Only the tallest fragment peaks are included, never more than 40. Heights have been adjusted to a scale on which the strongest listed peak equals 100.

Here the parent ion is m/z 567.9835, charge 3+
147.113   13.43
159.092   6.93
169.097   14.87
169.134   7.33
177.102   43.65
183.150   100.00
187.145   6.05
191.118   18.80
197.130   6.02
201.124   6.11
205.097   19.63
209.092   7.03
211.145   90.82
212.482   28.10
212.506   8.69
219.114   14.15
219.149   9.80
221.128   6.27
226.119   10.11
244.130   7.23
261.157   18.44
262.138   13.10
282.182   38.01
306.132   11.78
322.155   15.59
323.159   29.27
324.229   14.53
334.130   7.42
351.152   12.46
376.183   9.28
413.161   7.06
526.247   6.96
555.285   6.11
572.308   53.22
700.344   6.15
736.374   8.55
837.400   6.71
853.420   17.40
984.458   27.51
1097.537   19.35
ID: LPIAPLIMGSHPVDNK
Match probability: 0.99
Alternative assignments: nothing close
Mods: none; Mass error: +0.2 ppm; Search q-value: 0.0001; Organism: Homo sapiens; Neutral mass: 1700.929 Da; Stretches of unproven order: L1-P2, A4-L6, G9-H11, P12-V13
Fragment matches: 147.11 = y1+, 169.10 = internal AP, 169.13 = internal PV-CO, 183.15 = a2+, 197.13 = internal PV, 211.15 = b2+, 244.13 = y2-NH3+, 261.16 = y2+, 282.18 = internal PIA, 324.23 = b3+, 376.18 = y3+, 413.16 = internal MGSH, 555.29 = y5-NH3+, 572.31 = y5+, 853.42 = y8+, 984.46 = y9+, 1097.54 = y10+

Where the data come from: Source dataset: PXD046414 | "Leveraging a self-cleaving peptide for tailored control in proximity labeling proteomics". Organism(s): Homo sapiens. Conditions of this sample: material: cells; extract: streptavidin pull-down of biotinylated proteins. Proteolysis was carried out with trypsin. The instrument was Q Exactive HF. The software merged each recognised isotope cluster into one peak at charge 1.